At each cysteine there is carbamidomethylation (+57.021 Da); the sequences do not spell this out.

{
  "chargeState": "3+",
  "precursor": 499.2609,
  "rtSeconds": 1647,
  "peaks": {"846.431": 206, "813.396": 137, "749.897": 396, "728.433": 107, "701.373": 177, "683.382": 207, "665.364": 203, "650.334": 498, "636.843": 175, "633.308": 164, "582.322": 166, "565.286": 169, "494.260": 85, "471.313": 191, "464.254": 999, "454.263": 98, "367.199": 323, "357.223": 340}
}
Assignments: 367.199 is y3; 454.263 is b4; 464.254 is y4; 565.286 is b9 2+; 582.322 is b5; 633.308 is y5-NH3; 650.334 is y5; 665.364 is b6-H2O; 683.382 is b6; 813.396 is y6; 846.431 is b7
Proposed sequence: KDLPQTYWPYGK, 99%
Elemental formula: C72H102N16O19 | Share of listed intensity explained: 68% | Bonds covered: 6 of 11 | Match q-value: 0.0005

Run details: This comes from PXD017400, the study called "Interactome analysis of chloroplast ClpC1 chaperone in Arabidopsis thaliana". The sample was prepared from Arabidopsis thaliana. Experimental condition: material: rosette leaf, StrepTactin affinity eluate. Proteins were cut into peptides with trypsin. Analysis was carried out on Q Exactive.